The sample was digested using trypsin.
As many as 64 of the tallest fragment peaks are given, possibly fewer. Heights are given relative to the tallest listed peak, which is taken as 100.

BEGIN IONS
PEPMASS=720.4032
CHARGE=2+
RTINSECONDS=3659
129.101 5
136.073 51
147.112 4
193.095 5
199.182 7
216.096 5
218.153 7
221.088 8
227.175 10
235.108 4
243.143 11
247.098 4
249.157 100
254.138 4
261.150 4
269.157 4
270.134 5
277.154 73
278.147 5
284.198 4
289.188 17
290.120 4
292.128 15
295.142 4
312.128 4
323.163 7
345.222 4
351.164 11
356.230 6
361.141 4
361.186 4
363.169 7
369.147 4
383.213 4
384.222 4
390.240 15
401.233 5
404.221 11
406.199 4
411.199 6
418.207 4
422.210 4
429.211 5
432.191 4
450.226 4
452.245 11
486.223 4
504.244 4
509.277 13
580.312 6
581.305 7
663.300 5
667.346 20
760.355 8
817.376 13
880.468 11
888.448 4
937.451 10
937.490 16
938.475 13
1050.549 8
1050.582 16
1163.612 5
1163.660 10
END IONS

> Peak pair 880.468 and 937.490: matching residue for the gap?
Between the peaks lies a gap of 57.022, matching glycine (G), for which the residue mass is 57.021.

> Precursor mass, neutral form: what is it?
1438.792 Da, from (m/z − 1.00728) × 2.

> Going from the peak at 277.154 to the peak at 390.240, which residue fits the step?
The peaks are 113.086 apart, matching leucine or isoleucine (L/I) with residue mass 113.084.

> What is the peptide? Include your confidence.
YIILGGGVSAGYAAK
Reliability: 0.99

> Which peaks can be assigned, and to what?
Imm-Y 136.073
y1 147.112
internal II-CO 199.182
y2 218.153
internal II 227.175
internal YA 235.108
a2 249.157
b2 277.154
internal ILG 284.198
y3 289.188
internal AGYA 363.169
b3 390.240
y4 452.245
y5 509.277
y6 580.312
y7 667.346
y10 880.468
y11 937.490
y12 1050.549
y13 1163.660

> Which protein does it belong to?
Monodehydroascorbate reductase 1, peroxisomal (MDAR1, Q9LFA3), residues 8 to 22; the same sequence is also encoded elsewhere (other genes: 1).

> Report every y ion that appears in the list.
y1, y2, y3, y4, y5, y6, y7, y10, y11, y12 and y13.

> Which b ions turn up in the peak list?
b2 and b3.

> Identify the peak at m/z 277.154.
m/z: 277.154 | Ion: b2 | Description: the first 2 residues (YI), charge 1+